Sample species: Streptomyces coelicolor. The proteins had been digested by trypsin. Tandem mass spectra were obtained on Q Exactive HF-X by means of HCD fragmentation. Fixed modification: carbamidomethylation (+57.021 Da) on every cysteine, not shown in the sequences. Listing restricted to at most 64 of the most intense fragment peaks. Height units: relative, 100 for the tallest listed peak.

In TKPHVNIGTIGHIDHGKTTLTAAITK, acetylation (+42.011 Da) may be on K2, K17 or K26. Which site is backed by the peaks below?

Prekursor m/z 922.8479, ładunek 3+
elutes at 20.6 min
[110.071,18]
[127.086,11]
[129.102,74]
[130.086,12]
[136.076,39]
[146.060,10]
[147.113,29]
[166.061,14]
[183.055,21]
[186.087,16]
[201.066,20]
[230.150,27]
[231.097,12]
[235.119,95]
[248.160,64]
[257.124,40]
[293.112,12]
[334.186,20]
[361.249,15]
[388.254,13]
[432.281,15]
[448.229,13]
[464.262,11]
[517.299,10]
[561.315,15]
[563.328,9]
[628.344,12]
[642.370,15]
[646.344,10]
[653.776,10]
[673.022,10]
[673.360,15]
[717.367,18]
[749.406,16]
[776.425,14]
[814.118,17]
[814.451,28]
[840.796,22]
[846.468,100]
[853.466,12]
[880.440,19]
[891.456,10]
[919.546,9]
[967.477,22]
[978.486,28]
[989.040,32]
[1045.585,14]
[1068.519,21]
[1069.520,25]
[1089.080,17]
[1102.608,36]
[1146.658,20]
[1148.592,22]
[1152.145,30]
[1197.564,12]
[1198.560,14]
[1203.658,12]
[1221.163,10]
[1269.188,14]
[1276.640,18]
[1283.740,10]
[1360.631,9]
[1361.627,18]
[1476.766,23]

ion(s): y1 at 147.113, y2 at 248.160 and y4 at 432.281 | fits: K17 | does not fit: K26. K17 accounts for y19++ at 989.040, y21++ at 1102.608 and y22++ at 1152.145, which K2 cannot do. The modification resides on K17; written in full, TKPHVNIGTIGHIDHGK(+42.01)TTLTAAITK.

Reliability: 0.99
Matched peaks:
110.071 imm(H)
129.102 y1-H2O
130.086 y1-NH3
147.113 y1
230.150 b2
248.160 y2
334.186 PHV internal
361.249 y3
432.281 y4
448.229 PHVN internal
464.262 b4
561.315 PHVNI internal
563.328 b5
628.344 b12++
642.370 y12++
814.118 y23+++
814.451 y23+++ isotope
846.468 y24+++
853.466 y16++
919.546 y9
989.040 y19++
1045.585 y20++
1102.608 y21++
1146.658 y11
1152.145 y22++
1203.658 b23++
1269.188 y24++
1283.740 y12